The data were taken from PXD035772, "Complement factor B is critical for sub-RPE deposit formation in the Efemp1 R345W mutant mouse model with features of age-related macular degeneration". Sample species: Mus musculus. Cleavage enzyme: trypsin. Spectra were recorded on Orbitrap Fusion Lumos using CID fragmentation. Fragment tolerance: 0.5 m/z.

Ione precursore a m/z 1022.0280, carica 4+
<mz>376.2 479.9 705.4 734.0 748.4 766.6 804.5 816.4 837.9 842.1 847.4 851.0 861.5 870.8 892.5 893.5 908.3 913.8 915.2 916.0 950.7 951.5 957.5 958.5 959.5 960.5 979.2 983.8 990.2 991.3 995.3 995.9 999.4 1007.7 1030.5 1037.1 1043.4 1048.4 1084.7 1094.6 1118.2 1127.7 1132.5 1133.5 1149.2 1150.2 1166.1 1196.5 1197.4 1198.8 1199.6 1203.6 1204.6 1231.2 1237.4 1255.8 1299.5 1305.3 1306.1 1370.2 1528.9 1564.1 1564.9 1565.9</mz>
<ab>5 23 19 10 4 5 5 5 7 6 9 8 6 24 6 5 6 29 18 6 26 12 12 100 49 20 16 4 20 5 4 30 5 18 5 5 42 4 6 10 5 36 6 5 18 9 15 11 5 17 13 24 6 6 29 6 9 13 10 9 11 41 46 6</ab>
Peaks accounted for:
376.2 y1
479.9 y7++
705.4 y4
734.0 b8++
804.5 y5
851.0 b10++
861.5 y6
870.8 b20+++
913.8 b21+++
915.2 b11++
957.5 b22+++
958.5 y7
959.5 y7 13C
979.2 b13++ or y17-NH3++
1007.7 b14++
1127.7 b28+++
1149.2 b17++
1198.8 b18++
1203.6 b30+++
1255.8 b19++
1305.3 b20++
1370.2 b21++
1564.1 b25++
Possible peptides:
- [TMT6plex]-K[TMT6plex]NHEEELQSFQAGGPGEVNVEMDAAPGVDLTK[TMT6plex] via the M+1 peak (probable)
Modifications: a TMT 6/10/11-plex tag on the N-terminus, a TMT 6/10/11-plex tag on K1 and a TMT 6/10/11-plex tag on K32; Theoretical neutral mass: 4083.0828 Da; Explained intensity: 53%; Backbone bonds with an ion: 16 of 31; Order not shown by the fragments: K1-Q8, S9-F10, A12-G14, P15-E17, D23-A25, D29-L30